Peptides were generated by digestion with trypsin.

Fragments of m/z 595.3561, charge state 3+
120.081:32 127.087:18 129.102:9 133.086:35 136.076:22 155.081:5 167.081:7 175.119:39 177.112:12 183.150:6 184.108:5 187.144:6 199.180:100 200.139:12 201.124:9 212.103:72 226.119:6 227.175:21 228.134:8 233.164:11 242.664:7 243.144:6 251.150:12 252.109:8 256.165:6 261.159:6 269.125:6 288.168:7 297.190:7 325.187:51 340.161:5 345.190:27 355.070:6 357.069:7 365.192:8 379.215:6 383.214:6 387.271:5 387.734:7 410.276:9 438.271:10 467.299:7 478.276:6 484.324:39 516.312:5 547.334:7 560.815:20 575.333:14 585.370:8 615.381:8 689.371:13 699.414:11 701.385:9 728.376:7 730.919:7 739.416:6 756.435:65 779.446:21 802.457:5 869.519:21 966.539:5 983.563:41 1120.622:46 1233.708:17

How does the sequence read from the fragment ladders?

Precursor (3+) at m/z 595.3561: neutral mass 1783.046 Da.

The y-ion series, read from the C-terminus, with a start of 19.018 (water plus a proton):
y1 175.119: +156.101 = R
y3 387.271: +212.152 = a mass that would fit L/I + V
y4 484.324: +97.053 = P
y5 585.370: +101.046 = T
y6 699.414: +114.044 = N
y7 756.435: +57.021 = G
y8 869.519: +113.084 = L/I
y9 983.563: +114.044 = N
y10 1120.622: +137.059 = H
y11 1233.708: +113.086 = L/I
What remains between the final y ion and the whole peptide (MH+)? 550.35 = an unresolved gap

b series read N-terminus first; origin at a proton (1.007):
b2 227.175: +226.168 = perhaps L/I + L/I
b4 438.271: +211.096 = a mass that would fit N + P

Joining the ladders at b 438.271 and y 1233.708: 113.08 = L/I

Together the steps give (226.168 Da)(211.096 Da)LLHNLGNTP(212.152 Da)R, with each open stretch written as its mass. Leu and Ile weigh the same, so both are written L.

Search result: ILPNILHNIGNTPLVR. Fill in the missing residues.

Gap 226.168 -> IL (226.168)
Gap 211.096 -> PN (211.096)
Gap 212.152 -> LV (212.152)
Its calculated mass is 1783.047 Da, and the precursor gives 1783.046.

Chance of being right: 0.99
Ion assignments: y1 = 175.119 | internal PN-CO = 184.108 | a2 = 199.180 | internal NI-CO = 200.139 | internal PN = 212.103 | b2 = 227.175 | internal NI = 228.134 | y4++ = 242.664 | internal LH = 251.150 | internal HN = 252.109 | internal LPN = 325.187 | internal LHN = 365.192 | y3 = 387.271 | a4 = 410.276 | b4 = 438.271 | y4-NH3 = 467.299 | internal NILH = 478.276 | y4 = 484.324 | y10++ = 560.815 | internal PNILH = 575.333 | y5 = 585.370 | internal PNILHN = 689.371 | y6 = 699.414 | y13++ = 730.919 | y7-NH3 = 739.416 | y7 = 756.435 | y14++ = 779.446 | y8 = 869.519 | y9-NH3 = 966.539 | y9 = 983.563 | y10 = 1120.622 | y11 = 1233.708